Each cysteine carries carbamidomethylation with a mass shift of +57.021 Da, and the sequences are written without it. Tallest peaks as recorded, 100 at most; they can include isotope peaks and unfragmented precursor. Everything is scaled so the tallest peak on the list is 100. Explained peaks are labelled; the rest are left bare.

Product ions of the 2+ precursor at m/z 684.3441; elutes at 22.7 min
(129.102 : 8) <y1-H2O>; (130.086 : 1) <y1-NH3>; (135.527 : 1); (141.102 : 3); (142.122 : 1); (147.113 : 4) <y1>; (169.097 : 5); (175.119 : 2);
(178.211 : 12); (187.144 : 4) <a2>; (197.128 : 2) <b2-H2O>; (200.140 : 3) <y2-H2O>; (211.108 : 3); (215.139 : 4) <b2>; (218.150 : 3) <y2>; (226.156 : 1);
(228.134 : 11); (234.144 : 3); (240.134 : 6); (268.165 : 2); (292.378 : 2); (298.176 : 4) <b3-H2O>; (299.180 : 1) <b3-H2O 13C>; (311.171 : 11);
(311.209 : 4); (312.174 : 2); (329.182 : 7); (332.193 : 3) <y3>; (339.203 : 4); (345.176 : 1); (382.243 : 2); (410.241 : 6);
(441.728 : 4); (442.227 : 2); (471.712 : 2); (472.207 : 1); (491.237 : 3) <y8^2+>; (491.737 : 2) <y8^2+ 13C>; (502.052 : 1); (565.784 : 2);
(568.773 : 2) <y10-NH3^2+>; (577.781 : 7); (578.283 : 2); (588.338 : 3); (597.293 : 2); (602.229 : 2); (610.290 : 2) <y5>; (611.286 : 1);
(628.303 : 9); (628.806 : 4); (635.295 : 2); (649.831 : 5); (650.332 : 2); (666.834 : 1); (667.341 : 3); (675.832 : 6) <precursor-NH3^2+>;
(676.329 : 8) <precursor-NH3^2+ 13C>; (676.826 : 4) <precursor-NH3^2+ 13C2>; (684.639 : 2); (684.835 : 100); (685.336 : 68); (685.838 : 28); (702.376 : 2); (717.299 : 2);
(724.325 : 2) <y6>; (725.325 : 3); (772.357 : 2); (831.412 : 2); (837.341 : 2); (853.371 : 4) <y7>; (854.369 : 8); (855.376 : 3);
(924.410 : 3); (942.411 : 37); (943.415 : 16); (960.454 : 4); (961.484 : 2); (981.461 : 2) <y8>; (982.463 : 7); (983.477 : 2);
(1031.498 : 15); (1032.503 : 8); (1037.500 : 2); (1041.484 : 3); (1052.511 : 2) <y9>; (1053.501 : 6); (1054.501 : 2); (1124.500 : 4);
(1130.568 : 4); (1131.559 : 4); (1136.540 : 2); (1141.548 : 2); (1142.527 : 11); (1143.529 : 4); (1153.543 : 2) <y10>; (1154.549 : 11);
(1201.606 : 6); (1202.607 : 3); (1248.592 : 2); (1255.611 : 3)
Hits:
  ITTAKENYDNAK (0.99)
Modifications: none
Formula: C58H94N16O22
Calculated monoisotopic mass: 1366.6729 Da
Precursor error: +0.6 ppm
Bonds covered: 9 of 11
Neutral mass: 1366.674 Da

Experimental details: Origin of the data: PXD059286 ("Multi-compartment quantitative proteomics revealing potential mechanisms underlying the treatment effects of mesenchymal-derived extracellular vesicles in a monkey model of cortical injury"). In terms of species, the sample is from Macaca mulatta. Sample details: material: depleted plasma; health: cortical injury of primary motor cortex; time: 14 days after injury (before second infusion). Digestion enzyme: trypsin. For these measurements the instrument was Orbitrap Fusion Lumos and fragmentation was done by HCD.